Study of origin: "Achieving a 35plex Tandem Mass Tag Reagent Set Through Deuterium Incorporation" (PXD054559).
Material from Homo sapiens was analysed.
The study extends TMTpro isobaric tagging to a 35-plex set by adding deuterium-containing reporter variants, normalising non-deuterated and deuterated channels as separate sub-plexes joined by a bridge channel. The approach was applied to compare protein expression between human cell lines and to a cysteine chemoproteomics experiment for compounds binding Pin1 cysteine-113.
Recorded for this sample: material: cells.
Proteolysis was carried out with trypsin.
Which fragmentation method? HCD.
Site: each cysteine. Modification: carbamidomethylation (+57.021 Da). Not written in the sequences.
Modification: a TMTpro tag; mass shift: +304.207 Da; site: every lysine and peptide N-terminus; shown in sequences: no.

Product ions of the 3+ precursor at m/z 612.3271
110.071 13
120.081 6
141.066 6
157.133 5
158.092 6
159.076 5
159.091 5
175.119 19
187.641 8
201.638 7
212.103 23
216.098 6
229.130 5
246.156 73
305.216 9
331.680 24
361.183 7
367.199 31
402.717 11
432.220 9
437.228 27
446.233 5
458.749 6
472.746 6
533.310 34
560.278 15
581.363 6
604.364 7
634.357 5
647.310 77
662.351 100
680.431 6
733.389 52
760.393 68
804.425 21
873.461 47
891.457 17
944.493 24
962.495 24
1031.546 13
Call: PMEAASAILSQADAR
Estimated confidence: high, 99%
Next best: none close
Calculated mass: 1833.9579 Da; Share of listed intensity explained: 71%; Backbone bonds with an ion: 13 of 14; Protein: Guanine nucleotide-binding protein-like 3 (GNL3, Q9BVP2); Protein's organism: Homo sapiens; Measured neutral mass: 1833.959 Da; Stretches of unproven order: P1-M2
Fragment annotation: [(662.351, "b3"), (647.310, "y6"), (246.156, "y2"), (760.393, "y7"), (733.389, "b4"), (533.310, "b2"), (962.495, "b7"), (944.493, "b7-H2O"), (804.425, "b5"), (175.119, "y1"), (891.457, "b6"), (560.278, "y5"), (1031.546, "y10"), (432.220, "y4"), (305.216, "whole tag"), (361.183, "y3"), (141.066, "int. AS-H2O"), (216.098, "int. SQ"), (158.092, "y1-NH3"), (634.357, "a3"), (229.130, "y2-NH3"), (159.076, "int. AS")]